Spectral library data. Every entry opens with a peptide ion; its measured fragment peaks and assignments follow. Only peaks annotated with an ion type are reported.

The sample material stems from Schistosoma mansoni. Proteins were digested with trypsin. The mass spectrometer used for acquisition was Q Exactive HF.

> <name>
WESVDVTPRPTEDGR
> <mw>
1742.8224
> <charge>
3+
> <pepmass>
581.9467
|| M/Z || RA || label ||
|| 158.0920 || 3 || y(1)-NH3 ||
|| 159.0914 || 55 || Imm-W ||
|| 159.1122 || 8 || internal SV-CO ||
|| 175.1183 || 7 || y(1) ||
|| 187.1077 || 6 || internal SV ||
|| 215.1026 || 2 || internal VD ||
|| 215.1134 || 3 || y(2)-NH3 ||
|| 232.1399 || 100 || y(2) ||
|| 288.1332 || 11 || a(2) ||
|| 298.1405 || 1 || internal ESV-H2O ||
|| 302.1341 || 7 || internal SVD ||
|| 316.1293 || 8 || b(2) ||
|| 316.1490 || 2 || internal ESV ||
|| 347.1653 || 7 || y(3) ||
|| 385.1514 || 1 || b(3)-H2O ||
|| 401.2036 || 1 || internal SVDV ||
|| 455.7216 || 1 || y(8)-NH3²⁺ ||
|| 514.7601 || 2 || y(9)²⁺ ||
|| 674.3089 || 19 || y(6) ||
|| 770.8738 || 3 || y(14)-NH3²⁺ ||
|| 910.4332 || 28 || y(8)-NH3 ||
|| 927.4670 || 8 || y(8) ||
|| 1011.4789 || 25 || y(9)-NH3 ||
|| 1110.5464 || 8 || y(10)-NH3 ||
|| 1127.5781 || 28 || y(10) ||
|| 1242.6116 || 12 || y(11) ||
|| 1428.7021 || 59 || y(13) ||
|| 1539.7367 || 8 || y(14)-H2O ||
|| 1557.7502 || 30 || y(14) ||
//
Confidence: 99%

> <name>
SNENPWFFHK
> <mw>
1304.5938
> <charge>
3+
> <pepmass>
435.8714
|| M/Z || RA || label ||
|| 102.0550 || 13 || Imm-E ||
|| 110.0716 || 74 || Imm-H ||
|| 120.0807 || 100 || Imm-F ||
|| 129.1020 || 44 || y(1)-H2O ||
|| 130.0860 || 18 || y(1)-NH3 ||
|| 147.1123 || 35 || y(1) ||
|| 185.0551 || 23 || b(2)-NH3 ||
|| 202.0818 || 27 || b(2) ||
|| 266.1606 || 35 || y(2)-H2O ||
|| 284.1711 || 35 || y(2) ||
|| 314.0972 || 5 || b(3)-NH3 ||
|| 431.2045 || 10 || internal PWF ||
|| 431.2385 || 30 || y(3) ||
|| 578.3070 || 77 || y(4) ||
|| 764.3887 || 48 || y(5) ||
|| 861.4393 || 54 || y(6) ||
//
Confidence: 99%

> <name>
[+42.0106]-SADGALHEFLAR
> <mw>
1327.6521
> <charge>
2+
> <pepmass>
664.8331
|| M/Z || RA || label ||
|| 102.0551 || 6 || a(1) ||
|| 110.0713 || 26 || Imm-H ||
|| 120.0807 || 20 || Imm-F ||
|| 175.1182 || 26 || y(1) ||
|| 183.0760 || 19 || b(2)-H2O ||
|| 244.0923 || 26 || internal ADG ||
|| 246.1558 || 7 || y(2) ||
|| 267.1082 || 9 || internal HE ||
|| 315.1284 || 5 || internal ADGA ||
|| 316.1138 || 17 || b(3) ||
|| 357.1772 || 11 || internal DGAL ||
|| 359.2373 || 6 || y(3) ||
|| 373.1343 || 43 || b(4) ||
|| 444.1713 || 20 || b(5) ||
|| 506.3071 || 43 || y(4) ||
|| 635.3482 || 63 || y(5) ||
|| 772.4095 || 100 || y(6) ||
|| 885.4938 || 64 || y(7) ||
|| 956.5295 || 20 || y(8) ||
|| 1013.5487 || 40 || y(9) ||
|| 1128.5781 || 11 || y(10) ||
//
Confidence: 99%

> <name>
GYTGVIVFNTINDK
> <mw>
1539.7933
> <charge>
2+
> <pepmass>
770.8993
|| M/Z || RA || label ||
|| 129.1020 || 65 || y(1)-H2O ||
|| 130.0860 || 23 || y(1)-NH3 ||
|| 136.0756 || 100 || Imm-Y ||
|| 147.1125 || 19 || y(1) ||
|| 193.0971 || 27 || a(2) ||
|| 221.0916 || 17 || b(2) ||
|| 258.1444 || 20 || internal TGV ||
|| 361.1516 || 20 || b(4)-H2O ||
|| 376.1830 || 35 || y(3) ||
|| 489.2684 || 13 || y(4) ||
|| 851.4271 || 86 || y(7) ||
|| 950.4889 || 26 || y(8) ||
|| 951.5093 || 26 || b(9) ||
|| 1063.5797 || 82 || y(9) ||
//
Confidence: 99%

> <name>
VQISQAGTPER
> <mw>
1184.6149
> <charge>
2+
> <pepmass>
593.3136
|| M/Z || RA || label ||
|| 84.0442 || 2 || Imm-E-H2O ||
|| 86.0969 || 7 || Imm-L/I ||
|| 101.0710 || 4 || Imm-Q ||
|| 175.1186 || 11 || y(1) ||
|| 198.0862 || 1 || internal SQ-H2O ||
|| 200.1387 || 3 || a(2) ||
|| 201.1230 || 2 || internal IS ||
|| 211.1071 || 16 || b(2)-NH3 ||
|| 216.0974 || 3 || internal SQ ||
|| 227.1016 || 1 || internal PE ||
|| 228.1337 || 52 || b(2) ||
|| 341.2174 || 5 || b(3) ||
|| 384.1864 || 9 || y(3)-NH3 ||
|| 401.2139 || 10 || y(3) ||
|| 502.2609 || 1 || y(4) ||
|| 559.2824 || 21 || y(5) ||
|| 630.3201 || 27 || y(6) ||
|| 740.3683 || 2 || y(7)-H2O ||
|| 741.3563 || 4 || y(7)-NH3 ||
|| 758.3765 || 17 || y(7) ||
|| 827.4001 || 6 || y(8)-H2O ||
|| 845.4091 || 100 || y(8) ||
|| 940.4825 || 5 || y(9)-H2O ||
|| 958.4912 || 97 || y(9) ||
|| 1069.5176 || 5 || y(10)-NH3 ||
//
Confidence: 99%

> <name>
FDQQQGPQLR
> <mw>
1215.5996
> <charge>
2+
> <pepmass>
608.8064
|| M/Z || RA || label ||
|| 84.0442 || 13 || Imm-Q-NH3 ||
|| 86.0967 || 55 || Imm-L/I ||
|| 101.0711 || 27 || Imm-Q ||
|| 120.0805 || 32 || Imm-F ||
|| 127.0861 || 2 || internal GP-CO ||
|| 155.0817 || 3 || internal GP ||
|| 175.1183 || 31 || y(1) ||
|| 226.1189 || 4 || internal PQ ||
|| 235.1068 || 5 || a(2) ||
|| 244.0929 || 4 || internal DQ ||
|| 257.1244 || 3 || internal QQ ||
|| 288.2022 || 4 || y(2) ||
|| 391.1593 || 3 || b(3) ||
|| 513.3155 || 14 || y(4) ||
|| 570.3304 || 100 || y(5) ||
|| 698.3970 || 25 || y(6) ||
|| 826.4537 || 28 || y(7) ||
|| 937.4796 || 10 || y(8)-NH3 ||
|| 954.5079 || 9 || y(8) ||
//
Confidence: 99%